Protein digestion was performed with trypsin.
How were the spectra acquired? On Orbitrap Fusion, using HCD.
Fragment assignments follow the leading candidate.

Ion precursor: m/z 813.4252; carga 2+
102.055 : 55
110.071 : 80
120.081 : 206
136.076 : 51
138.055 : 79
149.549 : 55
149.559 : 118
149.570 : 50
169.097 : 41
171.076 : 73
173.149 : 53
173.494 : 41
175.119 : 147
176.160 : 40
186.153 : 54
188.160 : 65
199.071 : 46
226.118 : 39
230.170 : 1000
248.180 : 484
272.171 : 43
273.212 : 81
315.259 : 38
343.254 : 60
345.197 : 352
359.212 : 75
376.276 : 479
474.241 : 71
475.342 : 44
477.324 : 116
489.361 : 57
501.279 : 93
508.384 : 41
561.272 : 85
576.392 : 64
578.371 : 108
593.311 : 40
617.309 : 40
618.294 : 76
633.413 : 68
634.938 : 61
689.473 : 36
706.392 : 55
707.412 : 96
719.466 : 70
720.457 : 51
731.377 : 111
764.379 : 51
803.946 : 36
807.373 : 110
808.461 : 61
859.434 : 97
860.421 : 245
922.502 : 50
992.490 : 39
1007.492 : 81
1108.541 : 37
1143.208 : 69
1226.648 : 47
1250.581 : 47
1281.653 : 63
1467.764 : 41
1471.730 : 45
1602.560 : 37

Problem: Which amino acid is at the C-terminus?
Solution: Residue: lysine (K).

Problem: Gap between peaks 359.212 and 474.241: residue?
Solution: A residue mass of 115.027, that of aspartate (D), matches the observed gap of 115.029.

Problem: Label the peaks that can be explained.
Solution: 376.276 [y1 +K[TMT6plex]]; 475.342 [y2 +V]; 576.392 [y3 +T]; 633.413 [y4 +G]; 359.212 [b1 +[TMT6plex]-E]; 474.241 [b2 +D]; 1250.581 [b10]; 561.272 [a3]; 102.055 [E immonium]; 230.170 [intact tag]

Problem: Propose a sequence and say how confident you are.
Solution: [TMT6plex]-EDDVM[Oxidation]ASGTVK[TMT6plex]
ID confidence: near certain, 99%